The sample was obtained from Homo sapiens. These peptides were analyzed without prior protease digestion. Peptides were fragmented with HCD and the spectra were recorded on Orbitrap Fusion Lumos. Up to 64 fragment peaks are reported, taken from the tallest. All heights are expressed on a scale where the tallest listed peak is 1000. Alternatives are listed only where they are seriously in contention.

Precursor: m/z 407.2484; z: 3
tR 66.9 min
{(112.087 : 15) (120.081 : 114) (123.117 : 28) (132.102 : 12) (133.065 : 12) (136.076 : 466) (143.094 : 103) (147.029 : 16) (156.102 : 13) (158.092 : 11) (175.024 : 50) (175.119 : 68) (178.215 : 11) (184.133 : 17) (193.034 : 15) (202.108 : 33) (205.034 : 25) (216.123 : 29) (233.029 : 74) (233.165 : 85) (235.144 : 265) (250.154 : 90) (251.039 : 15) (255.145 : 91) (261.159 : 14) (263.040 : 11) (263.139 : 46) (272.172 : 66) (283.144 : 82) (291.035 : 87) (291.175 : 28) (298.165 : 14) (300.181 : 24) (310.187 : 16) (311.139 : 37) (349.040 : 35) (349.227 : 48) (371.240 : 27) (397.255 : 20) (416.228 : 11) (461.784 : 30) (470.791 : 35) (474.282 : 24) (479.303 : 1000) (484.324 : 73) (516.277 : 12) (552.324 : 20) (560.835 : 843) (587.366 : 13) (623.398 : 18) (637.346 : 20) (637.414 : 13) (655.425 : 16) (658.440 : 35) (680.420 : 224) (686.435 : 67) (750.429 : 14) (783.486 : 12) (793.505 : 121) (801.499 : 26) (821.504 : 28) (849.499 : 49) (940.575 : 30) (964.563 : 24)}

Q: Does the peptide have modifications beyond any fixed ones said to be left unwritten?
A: None to report.

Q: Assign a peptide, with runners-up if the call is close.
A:
- VYFLGRLVPR (confident)

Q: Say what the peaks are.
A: y8++ (479.303), y9++ (560.835), immonium Y (136.076), a2+ (235.144), y6-NH3+ (680.420), y7-NH3+ (793.505), immonium F (120.081), y2-NH3+ (255.145), internal FL-CO (233.165), internal YF-CO (283.144), y4+ (484.324), y1+ (175.119), y2+ (272.172), b7+ (849.499), y6++ (349.227), b2+ (263.139), internal YF (311.139), y8-NH3++ (470.791), y8-NH3+ (940.575), a7+ (821.504), y3+ (371.240), internal FLGR (474.282), y7-NH3++ (397.255), y9-NH3++ (552.324), y5-NH3+ (623.398), immonium R-NH3 (112.087), internal FL (261.159), y1-NH3+ (158.092)

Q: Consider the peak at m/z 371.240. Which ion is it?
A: m/z 371.240 is labelled y3+, which refers to the last 3 residues (VPR), charge 1+.

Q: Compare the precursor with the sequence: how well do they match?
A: The mass error is -0.3 ppm, as the calculated m/z is 407.2485.

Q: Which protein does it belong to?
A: TYRO protein tyrosine kinase-binding protein (TYROBP, O43914), residues 61 to 70.

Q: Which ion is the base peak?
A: m/z 479.303 is y8++: the last 8 residues (FLGRLVPR), charge 2+.